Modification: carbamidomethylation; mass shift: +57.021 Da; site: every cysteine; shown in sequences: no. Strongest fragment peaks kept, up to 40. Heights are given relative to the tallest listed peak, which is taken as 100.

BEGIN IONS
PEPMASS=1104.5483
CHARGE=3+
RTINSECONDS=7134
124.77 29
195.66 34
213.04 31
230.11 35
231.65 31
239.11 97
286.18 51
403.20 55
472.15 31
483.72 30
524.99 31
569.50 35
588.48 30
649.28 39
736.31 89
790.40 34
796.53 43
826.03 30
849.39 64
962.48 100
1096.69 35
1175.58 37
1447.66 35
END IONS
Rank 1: LTALYQAELSQMQTQISETNVILSMDNNR 0.90
PTMs: none
Calculated mass: 3310.6173 Da
Mass error: +1.7 ppm
Backbone bonds with an ion: 7 of 28
Species: Homo sapiens
Precursor neutral mass: 3310.623 Da
Fragment annotation: 230.11 int. QT, 286.18 b3, 403.20 y3, 649.28 y5, 736.31 y6, 849.39 y7, 962.48 y8, 1175.58 y10

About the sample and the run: Sample origin: Homo sapiens. Sample conditions: strain: SMS-CTR; material: rhabdomyosarcoma cell line; genotype: HRAS Q61K mutant; extract: multiplexed kinase inhibitor bead enrichment. Digestion protease: trypsin. Tandem mass spectra were obtained on Q Exactive HF by means of HCD fragmentation.